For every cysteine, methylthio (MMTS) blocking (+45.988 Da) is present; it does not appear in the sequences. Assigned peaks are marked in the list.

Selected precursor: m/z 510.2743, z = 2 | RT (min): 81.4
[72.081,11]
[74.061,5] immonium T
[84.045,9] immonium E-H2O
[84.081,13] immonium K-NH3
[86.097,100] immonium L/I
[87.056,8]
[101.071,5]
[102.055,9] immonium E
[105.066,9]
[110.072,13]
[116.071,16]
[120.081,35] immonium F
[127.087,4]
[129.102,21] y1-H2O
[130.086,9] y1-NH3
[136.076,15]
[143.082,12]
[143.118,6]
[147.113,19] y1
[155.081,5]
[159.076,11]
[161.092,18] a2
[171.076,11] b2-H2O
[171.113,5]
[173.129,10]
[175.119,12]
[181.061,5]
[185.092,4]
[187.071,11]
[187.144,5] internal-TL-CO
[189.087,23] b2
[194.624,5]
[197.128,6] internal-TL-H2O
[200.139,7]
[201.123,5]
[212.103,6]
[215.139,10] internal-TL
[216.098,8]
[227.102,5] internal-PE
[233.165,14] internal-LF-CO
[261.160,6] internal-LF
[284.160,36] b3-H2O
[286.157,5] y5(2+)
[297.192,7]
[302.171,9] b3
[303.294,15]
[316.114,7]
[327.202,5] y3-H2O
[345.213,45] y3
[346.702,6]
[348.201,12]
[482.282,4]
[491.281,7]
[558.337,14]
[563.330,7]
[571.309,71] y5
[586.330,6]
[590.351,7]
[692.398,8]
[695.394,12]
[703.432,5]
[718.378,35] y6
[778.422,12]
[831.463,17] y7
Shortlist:
1. STLFPEPTK (confidence 0.99)
PTMs: none | Formula: C47H74N10O15 | Mass error: +0.5 ppm | Bonds covered: 5 of 8 | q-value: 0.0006 | Protein match: Chromosome alignment-maintaining phosphoprotein 1 (Champ1, Q8K327) | Taxon: Mus musculus | Residues whose order the peaks leave open: S1-T2, P5-E6, P7-T8

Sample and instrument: Derived from Mus musculus. Recorded for this sample: strain: TSGFP trophoblast stem cell line; material: trophoblast stem cells; genotype: Tbl1x-3xFlag overexpression; treatment: PD0325901; dose: 3 µM; extract: anti-FLAG co-immunoprecipitation of nuclear extract, on-bead digest; method: Q Exactive HF. Protease used: trypsin. The fragmentation method was HCD.